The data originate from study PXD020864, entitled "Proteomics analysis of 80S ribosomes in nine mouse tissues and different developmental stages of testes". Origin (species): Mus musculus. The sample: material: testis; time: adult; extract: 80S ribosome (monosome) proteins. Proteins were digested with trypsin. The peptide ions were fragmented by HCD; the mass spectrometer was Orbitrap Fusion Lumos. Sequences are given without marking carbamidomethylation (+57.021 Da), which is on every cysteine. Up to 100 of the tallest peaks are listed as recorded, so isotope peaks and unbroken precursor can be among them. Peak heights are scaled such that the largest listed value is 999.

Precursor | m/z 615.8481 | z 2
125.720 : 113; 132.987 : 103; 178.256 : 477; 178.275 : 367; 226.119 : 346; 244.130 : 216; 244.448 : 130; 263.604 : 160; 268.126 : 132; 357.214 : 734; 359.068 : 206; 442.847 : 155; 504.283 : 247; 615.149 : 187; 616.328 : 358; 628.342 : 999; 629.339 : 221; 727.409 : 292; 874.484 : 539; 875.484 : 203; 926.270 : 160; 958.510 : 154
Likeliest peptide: [+43.0058]-SILFVPTSAPR
Posterior probability: 0.40
Peaks accounted for:
ion	m/z
y6	628.342
y7 +V	727.409
y8 +F	874.484
b2 +[+43.0058]-SI	244.130
b3 +L	357.214
b4 +F	504.283
b2-H2O	226.119
y8 M+1	875.484